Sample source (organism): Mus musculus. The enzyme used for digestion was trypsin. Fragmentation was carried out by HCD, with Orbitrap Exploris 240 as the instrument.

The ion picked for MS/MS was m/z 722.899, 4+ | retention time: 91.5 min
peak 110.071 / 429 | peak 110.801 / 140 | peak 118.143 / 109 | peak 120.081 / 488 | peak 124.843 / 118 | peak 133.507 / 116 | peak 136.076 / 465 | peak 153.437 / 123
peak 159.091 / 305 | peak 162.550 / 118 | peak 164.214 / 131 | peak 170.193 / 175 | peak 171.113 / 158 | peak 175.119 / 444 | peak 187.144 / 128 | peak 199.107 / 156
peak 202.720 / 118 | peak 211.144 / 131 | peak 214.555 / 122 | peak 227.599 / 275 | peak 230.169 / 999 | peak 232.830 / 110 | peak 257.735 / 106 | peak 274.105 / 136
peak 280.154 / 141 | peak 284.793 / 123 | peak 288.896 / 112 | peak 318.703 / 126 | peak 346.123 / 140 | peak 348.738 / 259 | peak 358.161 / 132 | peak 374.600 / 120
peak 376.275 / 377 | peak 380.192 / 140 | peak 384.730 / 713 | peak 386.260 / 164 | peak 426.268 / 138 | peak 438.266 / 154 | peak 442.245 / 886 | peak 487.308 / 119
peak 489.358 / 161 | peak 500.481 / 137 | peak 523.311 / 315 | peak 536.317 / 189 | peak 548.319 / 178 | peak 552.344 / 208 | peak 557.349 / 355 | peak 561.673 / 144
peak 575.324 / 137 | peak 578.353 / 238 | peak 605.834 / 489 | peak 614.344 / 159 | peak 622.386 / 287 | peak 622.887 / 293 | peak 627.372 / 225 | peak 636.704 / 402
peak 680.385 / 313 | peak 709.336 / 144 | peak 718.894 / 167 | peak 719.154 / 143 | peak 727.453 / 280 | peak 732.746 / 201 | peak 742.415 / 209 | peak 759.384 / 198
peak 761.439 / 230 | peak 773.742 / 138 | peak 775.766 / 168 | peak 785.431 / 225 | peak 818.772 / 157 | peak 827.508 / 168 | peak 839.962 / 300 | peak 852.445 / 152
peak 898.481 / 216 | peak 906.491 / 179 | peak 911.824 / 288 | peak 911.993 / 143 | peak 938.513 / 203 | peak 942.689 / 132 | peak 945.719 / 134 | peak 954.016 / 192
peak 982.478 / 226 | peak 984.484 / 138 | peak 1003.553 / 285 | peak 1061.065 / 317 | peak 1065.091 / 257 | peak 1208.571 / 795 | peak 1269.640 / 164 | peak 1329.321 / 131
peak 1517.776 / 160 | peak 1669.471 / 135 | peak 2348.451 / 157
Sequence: (+229.16)-GRPLDDVIDK(+229.16)LPEMWETLFR (prob. 99%)
Mods: a TMT 6/10/11-plex tag on the N-terminus and a TMT 6/10/11-plex tag on K10; Chemical formula: C126[13C]8H212N30[15N]2O36S; Explained intensity: 36%; Backbone bonds with an ion: 11 of 19; Species: Mus musculus; Precursor neutral mass: 2887.567 Da; Order not shown by the fragments: G1-D5, P12-E13, M14-E16, L18-F19
Marked peaks: 120.081 [F immonium] | 159.091 [W immonium] | 175.119 [y1] | 230.169 [whole tag] | 318.703 [b4-NH3 2+] | 384.730 [b5 2+] | 426.268 [b2-NH3] | 442.245 [b6 2+] | 523.311 [b10 3+] | 536.317 [y4] | 548.319 [b8 2+] | 605.834 [b9 2+] | 818.772 [b17 3+] | 839.962 [y11 2+] | 954.016 [y13 2+] | 982.478 [y7] | 1003.553 [y14 2+] | 1061.065 [y15 2+] | 1208.571 [y9]